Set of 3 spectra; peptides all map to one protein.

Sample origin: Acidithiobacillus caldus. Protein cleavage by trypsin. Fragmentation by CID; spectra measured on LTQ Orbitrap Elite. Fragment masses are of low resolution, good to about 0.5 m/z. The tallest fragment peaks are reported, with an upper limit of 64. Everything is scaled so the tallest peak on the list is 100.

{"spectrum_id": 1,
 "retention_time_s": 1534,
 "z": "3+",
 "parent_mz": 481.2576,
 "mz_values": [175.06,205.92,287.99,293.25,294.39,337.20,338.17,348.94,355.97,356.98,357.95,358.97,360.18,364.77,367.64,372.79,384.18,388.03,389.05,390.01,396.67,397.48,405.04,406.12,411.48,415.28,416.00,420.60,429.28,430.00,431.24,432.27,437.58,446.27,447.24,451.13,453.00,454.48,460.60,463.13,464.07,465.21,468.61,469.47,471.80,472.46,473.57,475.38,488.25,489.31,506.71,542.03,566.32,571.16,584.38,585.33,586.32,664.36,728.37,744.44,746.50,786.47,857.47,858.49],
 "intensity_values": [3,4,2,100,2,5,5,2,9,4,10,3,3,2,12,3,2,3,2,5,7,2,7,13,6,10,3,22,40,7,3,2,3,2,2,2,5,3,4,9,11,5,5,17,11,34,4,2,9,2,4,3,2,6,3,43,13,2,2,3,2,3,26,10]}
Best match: INRVTGSEPGANAR
P(correct): 99%
Ion assignments:
  175.06 y1
  357.95 y7^2+
  360.18 y3
  364.77 b7^2+
  384.18 b3
  429.28 b8^2+
  488.25 y5
  489.31 y5 13C
  566.32 b5-18
  584.38 b5
  585.33 y6
  586.32 y6 13C
  728.37 b7
  857.47 b8

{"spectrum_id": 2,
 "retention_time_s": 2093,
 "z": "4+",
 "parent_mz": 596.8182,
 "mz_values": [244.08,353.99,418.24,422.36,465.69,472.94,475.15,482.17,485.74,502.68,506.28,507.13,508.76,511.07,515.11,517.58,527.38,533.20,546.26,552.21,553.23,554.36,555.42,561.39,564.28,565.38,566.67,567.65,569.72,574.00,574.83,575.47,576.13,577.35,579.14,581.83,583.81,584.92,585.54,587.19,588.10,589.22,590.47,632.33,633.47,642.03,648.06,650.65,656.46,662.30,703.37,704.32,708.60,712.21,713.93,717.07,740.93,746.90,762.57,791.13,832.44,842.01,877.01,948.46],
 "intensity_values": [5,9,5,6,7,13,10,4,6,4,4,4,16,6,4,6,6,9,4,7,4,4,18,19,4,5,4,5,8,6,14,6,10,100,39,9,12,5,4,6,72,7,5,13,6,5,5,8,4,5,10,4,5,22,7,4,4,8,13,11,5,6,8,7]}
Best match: KVSETHTVRGEVVTGTAVDSSPK
P(correct): 99%
Ion assignments:
  244.08 y2
  418.24 y4
  475.15 b13^3+
  508.76 b14^3+
  533.20 y5
  561.39 b16^3+
  579.14 b17-18^3+
  632.33 y6
  633.47 y6 13C
  703.37 y7
  704.32 y7 13C
  712.21 b13^2+
  762.57 b14^2+
  791.13 b15^2+
  877.01 b17^2+

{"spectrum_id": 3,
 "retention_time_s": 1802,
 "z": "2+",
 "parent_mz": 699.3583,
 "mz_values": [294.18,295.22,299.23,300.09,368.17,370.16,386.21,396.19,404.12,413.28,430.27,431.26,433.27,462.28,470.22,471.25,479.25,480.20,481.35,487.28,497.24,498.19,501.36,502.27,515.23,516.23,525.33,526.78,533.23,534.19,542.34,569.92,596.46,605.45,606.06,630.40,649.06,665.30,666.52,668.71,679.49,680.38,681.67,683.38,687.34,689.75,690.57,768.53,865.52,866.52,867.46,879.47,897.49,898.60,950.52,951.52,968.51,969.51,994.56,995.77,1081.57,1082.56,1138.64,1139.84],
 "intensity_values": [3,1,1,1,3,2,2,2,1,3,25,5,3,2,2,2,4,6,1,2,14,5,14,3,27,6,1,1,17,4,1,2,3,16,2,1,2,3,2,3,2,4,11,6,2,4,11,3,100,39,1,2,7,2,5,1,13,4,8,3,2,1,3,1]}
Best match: TSAGSEPAPVAPASR
P(correct): 99%
Ion assignments:
  386.21 b5-18
  413.28 y4-17
  430.27 y4
  431.26 y4 13C
  433.27 y9^2+
  501.36 y5
  502.27 y5 13C
  515.23 b6-18
  533.23 b6
  534.19 b6 13C
  569.92 y12^2+
  605.45 y13^2+
  679.49 y7-18
  680.38 y7-17
  683.38 b8-18
  690.57 p-18^2+
  768.53 y8
  865.52 y9
  866.52 y9 13C
  897.49 b10
  898.60 b10 13C
  950.52 b11-18
  951.52 b11-18 13C
  968.51 b11
  969.51 b11 13C
  994.56 y10
  1138.64 y12

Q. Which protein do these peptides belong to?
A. Carboxysome shell protein (BAE27_10680, A0A1E7YL28).

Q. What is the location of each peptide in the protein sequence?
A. INRVTGSEPGANAR (330-343), KVSETHTVRGEVVTGTAVDSSPK (367-389), TSAGSEPAPVAPASR (637-651).

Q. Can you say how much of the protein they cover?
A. Coverage: 52 of 818 residues, 6%.